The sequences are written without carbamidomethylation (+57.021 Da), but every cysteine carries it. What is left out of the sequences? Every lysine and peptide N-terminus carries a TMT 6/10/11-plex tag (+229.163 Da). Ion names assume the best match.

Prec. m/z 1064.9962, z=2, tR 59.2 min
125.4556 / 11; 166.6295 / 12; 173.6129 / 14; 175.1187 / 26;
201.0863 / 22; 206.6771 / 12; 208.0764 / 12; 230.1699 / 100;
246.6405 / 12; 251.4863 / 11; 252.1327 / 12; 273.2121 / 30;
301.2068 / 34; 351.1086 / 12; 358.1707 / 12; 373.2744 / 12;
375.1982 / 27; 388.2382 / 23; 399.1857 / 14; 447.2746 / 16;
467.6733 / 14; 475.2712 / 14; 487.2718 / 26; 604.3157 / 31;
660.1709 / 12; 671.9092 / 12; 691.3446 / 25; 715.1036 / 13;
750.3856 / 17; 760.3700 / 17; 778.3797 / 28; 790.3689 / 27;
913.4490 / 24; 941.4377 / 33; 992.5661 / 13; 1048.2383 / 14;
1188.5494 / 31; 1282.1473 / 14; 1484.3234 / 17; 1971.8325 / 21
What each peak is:
230.1699 → cleaved tag
301.2068 → b1
941.4377 → b7
604.3157 → b4
1188.5494 → y11
273.2121 → a1
778.3797 → b6
790.3689 → y7
375.1982 → y3
175.1187 → y1
691.3446 → b5
913.4490 → a7
388.2382 → b2
201.0863 → AE internal
760.3700 → b6-H2O
750.3856 → a6
447.2746 → a3
475.2712 → b3
399.1857 → PTAE internal
358.1707 → y3-NH3
Shortlist: {"ASSESSYPTAESQAEAER": "99%"}
Elemental formula: C84[13C]4H138N23[15N]O37; Monoisotopic mass: 2127.9759 Da; Mass error: +0.9 ppm; Matched intensity: 67%; Bonds covered: 10 of 17; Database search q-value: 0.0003; Protein: mRNA export factor GLE1 (GLE1, Q53GS7); Taxon: Homo sapiens; Neutral mass: 2127.978 Da; Residues the ladder does not order: P8-E11, S12-E15, A16-E17

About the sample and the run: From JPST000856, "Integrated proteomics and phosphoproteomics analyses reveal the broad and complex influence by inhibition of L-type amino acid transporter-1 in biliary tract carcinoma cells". The sample derives from Homo sapiens. Cells treated with JPH203 for 1 day; proteins digested, TMT-labelled, phosphopeptides enriched by immobilized metal affinity chromatography (IMAC) or whole proteome analysed; fractionated; LC-MS/MS on Q Exactive with MS2-based TMT quantitation. Sample conditions: strain: KKU-100; material: biliary tract cancer cells; extract: whole proteome. Peptides were generated by digestion with trypsin. Note that the instrument was Q Exactive.